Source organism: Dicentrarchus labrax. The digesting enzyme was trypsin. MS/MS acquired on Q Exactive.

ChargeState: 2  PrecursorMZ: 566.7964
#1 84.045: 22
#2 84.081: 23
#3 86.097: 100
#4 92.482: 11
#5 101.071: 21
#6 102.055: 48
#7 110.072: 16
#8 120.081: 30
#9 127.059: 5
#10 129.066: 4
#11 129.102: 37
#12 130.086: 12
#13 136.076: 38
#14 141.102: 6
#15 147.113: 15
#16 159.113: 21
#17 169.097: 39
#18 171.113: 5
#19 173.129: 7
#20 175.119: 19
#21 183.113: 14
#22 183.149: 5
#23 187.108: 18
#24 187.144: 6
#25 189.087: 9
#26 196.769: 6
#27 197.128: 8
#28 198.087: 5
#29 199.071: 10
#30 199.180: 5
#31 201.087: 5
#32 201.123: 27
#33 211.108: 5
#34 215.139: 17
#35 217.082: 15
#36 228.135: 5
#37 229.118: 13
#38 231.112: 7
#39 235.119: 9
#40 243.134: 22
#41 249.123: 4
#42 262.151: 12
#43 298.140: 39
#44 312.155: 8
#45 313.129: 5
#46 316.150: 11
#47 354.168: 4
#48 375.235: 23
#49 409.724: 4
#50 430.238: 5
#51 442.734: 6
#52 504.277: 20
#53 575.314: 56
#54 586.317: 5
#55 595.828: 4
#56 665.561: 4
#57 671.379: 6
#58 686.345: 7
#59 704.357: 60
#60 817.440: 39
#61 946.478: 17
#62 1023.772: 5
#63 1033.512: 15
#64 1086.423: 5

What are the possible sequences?
* VSELEAEISR (prob. 99%)

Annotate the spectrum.
175.12 y_1, 262.15 y_2, 375.24 y_3, 504.28 y_4, 575.31 y_5, 704.36 y_6, 817.44 y_7, 946.48 y_8, 1033.51 y_9, 187.11 b_2, 316.15 b_3, 686.35 y_6-H2O, 169.10 b_2-H2O, 298.14 b_3-H2O, 159.11 a_2, 173.13 int. IS-CO, 183.11 int. IS-H2O, 189.09 int. SE-CO, 199.07 int. SE-H2O, 201.09 int. EA, 201.12 int. IS, 215.14 int. EL-CO, 217.08 int. SE, 243.13 int. EL, 84.05 E-H2O immonium, 86.10 L/I immonium, 102.06 E immonium